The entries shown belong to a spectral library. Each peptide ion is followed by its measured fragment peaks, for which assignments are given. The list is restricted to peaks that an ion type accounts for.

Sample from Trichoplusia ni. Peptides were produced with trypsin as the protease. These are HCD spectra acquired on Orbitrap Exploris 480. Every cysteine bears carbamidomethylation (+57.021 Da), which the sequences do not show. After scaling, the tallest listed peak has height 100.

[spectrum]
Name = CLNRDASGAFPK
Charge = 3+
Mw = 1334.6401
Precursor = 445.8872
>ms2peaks
120.081(69) imm(F), 129.102(38) y1-H2O+, 130.086(14) y1-NH3+, 133.043(38) a1+, 145.061(5) SG internal
147.113(32) y1+, 159.076(8) AS internal, 216.098(6) ASG internal, 226.154(19) y2-H2O+, 244.165(100) y2+
246.127(62) a2+, 264.123(6) b4-NH3++, 321.144(7) b5-H2O++, 321.637(7) b5-NH3++, 330.151(19) b5++
386.180(8) NRD internal, 391.234(14) y3+, 428.690(8) b8-H2O++, 439.884(5) parent-H2O+++, 464.209(5) b9-H2O++
474.748(5) y9++, 519.294(17) y5+, 522.765(6) y10-H2O++, 531.770(34) y10++, 588.311(19) y11++
606.323(15) y6+, 642.269(10) b5-NH3+, 659.296(10) b5+, 702.335(5) a6+, 713.303(8) b6-NH3+
730.326(5) b6+, 874.385(10) b8+, 917.432(7) a9+, 945.424(12) b9+
Estimated confidence: 99%

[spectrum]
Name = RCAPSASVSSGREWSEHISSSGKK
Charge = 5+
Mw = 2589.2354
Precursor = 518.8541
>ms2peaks
129.102(66) y1-H2O+, 130.086(27) y1-NH3+, 131.081(8) SA-CO internal, 147.113(57) y1+, 159.076(9) SA internal
159.092(56) imm(W), 159.113(52) SV-CO internal, 186.123(7) GK internal, 187.108(15) SV internal, 277.628(8) b5-H2O++
286.634(9) b5++, 313.146(10) b6-H2O++, 317.139(25) b2+, 360.181(28) a3+, 388.175(95) b3+
422.239(17) y8++, 506.292(11) y5+, 544.268(8) a5+, 554.250(38) b5-H2O+, 558.943(11) y15+++
572.261(40) b5+, 587.955(100) y16+++, 593.324(51) y6+, 615.305(20) a6+, 620.977(22) y17+++
621.313(29) y17+++ isotope, 643.298(32) b6+, 649.990(37) y18+++, 673.667(12) y19+++, 706.408(22) y7+
712.322(20) b7-H2O+, 730.329(22) b7+, 837.910(10) y15++, 843.466(10) y8+, 865.385(10) b16-H2O++
881.427(39) y16++, 974.482(8) y18++
Estimated confidence: 99%

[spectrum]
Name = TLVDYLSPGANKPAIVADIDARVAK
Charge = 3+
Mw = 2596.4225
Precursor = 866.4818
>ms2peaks
129.102(25) y1-H2O+, 136.076(33) imm(Y), 147.113(10) y1+, 169.097(5) PA internal, 187.144(96) a2+
215.139(86) b2+, 226.118(9) PGA internal, 243.147(7) NK internal, 279.098(10) DY internal, 314.207(11) b3+
328.187(6) LVD internal, 340.162(13) PGAN internal, 378.165(11) VDY internal, 392.182(9) DYL internal, 429.234(20) b4+
468.256(38) PGANK internal, 479.214(7) DYLS internal, 544.356(41) y5+, 564.301(7) a5+, 574.288(11) b5-H2O+
592.299(11) b5+, 659.381(9) y6+, 705.381(6) b6+, 733.940(5) y14++, 772.468(21) y7+
792.416(6) b7+, 854.987(10) y17++, 887.493(17) y8+, 895.006(9) y18-NH3++, 903.515(100) y18++
947.031(68) y19++, 958.531(29) y9+, 1003.573(21) y20++, 1057.599(28) y10+, 1085.104(12) y21++
1085.610(17) y21++ isotope, 1142.617(27) y22++, 1192.150(14) y23++, 1192.654(24) y23++ isotope, 1338.774(98) y13+
1466.861(7) y14+, 1580.917(6) y15+, 1806.031(6) y18+
Estimated confidence: 99%